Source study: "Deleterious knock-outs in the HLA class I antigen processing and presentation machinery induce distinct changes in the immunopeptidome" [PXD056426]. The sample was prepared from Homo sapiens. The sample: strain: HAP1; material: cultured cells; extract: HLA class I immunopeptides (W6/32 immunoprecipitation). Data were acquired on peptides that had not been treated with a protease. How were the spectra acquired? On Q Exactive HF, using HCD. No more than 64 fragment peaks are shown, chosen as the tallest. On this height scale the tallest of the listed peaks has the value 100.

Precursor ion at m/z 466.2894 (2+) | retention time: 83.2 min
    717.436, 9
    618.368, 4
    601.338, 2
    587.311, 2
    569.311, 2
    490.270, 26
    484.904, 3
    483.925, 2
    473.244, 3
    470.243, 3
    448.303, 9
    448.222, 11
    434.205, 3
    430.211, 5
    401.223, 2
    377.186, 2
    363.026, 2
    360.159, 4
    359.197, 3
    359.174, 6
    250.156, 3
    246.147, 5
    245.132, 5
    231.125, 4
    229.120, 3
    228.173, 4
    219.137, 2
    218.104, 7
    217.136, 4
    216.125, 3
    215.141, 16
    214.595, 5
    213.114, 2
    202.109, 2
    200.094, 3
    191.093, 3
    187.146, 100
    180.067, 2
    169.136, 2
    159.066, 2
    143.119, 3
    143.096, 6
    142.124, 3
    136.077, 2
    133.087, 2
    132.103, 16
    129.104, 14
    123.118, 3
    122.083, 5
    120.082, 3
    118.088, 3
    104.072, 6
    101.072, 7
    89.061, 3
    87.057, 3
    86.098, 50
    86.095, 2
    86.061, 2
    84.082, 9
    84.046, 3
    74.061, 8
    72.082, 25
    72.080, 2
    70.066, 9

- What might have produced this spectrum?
  * TIVKPFNL (99%)

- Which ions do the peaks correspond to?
  - 70.07: Imm-P
- 72.08: Imm-V
- 74.06: a1
- 84.08: Imm-K-NH3
- 86.10: Imm-L/I
- 87.06: Imm-N
- 120.08: Imm-F
- 132.10: y1
- 187.15: a2
- 215.14: b2
- 217.14: int. PF-CO
- 228.17: int. VK
- 229.12: y2-NH3
- 245.13: int. PF
- 246.15: y2
- 359.17: int. PFN
- 473.24: y4-NH3
- 490.27: y4
- 601.34: y5-NH3
- 618.37: y5
- 717.44: y6

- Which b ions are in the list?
  b2.

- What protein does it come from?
  Targeting protein for Xklp2 (TPX2, Q9ULW0), residues 302 to 309.

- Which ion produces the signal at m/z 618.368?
  The signal at m/z 618.368 corresponds to y5, namely the last 5 residues (KPFNL), charge 1+.